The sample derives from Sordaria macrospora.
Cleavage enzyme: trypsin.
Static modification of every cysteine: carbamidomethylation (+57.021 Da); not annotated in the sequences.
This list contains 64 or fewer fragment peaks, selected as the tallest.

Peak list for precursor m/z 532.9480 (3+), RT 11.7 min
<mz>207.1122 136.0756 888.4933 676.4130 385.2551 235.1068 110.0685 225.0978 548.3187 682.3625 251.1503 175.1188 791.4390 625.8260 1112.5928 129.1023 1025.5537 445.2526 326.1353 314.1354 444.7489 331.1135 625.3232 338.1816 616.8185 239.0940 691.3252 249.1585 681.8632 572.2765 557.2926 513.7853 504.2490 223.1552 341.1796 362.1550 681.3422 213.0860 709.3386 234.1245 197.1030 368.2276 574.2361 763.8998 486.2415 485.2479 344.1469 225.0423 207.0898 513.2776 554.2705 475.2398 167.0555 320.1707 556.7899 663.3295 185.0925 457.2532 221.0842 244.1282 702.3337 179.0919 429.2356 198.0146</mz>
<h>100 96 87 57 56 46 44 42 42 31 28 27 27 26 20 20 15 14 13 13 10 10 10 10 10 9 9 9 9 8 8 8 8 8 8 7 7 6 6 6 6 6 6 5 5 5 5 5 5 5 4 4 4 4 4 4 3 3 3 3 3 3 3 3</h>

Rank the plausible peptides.
#1 AYLHSHPDKYPLR (prob. 99%)

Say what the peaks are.
a2 207.1122; imm. Y 136.0756; y7 888.4933; y5 676.4130; y3 385.2551; b2 235.1068; imm. H 110.0685; internal-HS 225.0978; y4 548.3187; internal-LH 251.1503; y1 175.1188; y6 791.4390; y9 1112.5928; y8 1025.5537; y7^2 444.7489; y10^2 625.3232; internal-LHS 338.1816; y10-NH3^2 616.8185; b6-H2O 691.3252; y11^2 681.8632; b5 572.2765; internal-LH-CO 223.1552; internal-PDK 341.1796; internal-HSH 362.1550; a6 681.3422; internal-PD 213.0860; b6 709.3386; b4-H2O^2 234.1245; internal-HS-CO 197.1030; y3-NH3 368.2276; b4 485.2479; internal-HSH-H2O 344.1469; y8^2 513.2776; b5-H2O 554.2705; internal-LHSH 475.2398; internal-LHS-H2O 320.1707; y9^2 556.7899; internal-PD-CO 185.0925; a4 457.2532; internal-DK 244.1282

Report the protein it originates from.
Dolichyl-phosphate-mannose--protein mannosyltransferase (SMACR_08483, A0A8S8ZXY6), residues 351 to 363.

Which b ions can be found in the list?
b2, b4, b5 and b6.

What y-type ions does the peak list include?
y1, y3, y4, y5, y6, y7, y8, y9, y10 and y11.

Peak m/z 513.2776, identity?
mz=513.2776; ion=y8^2; description=the last 8 residues (HPDKYPLR), charge 2+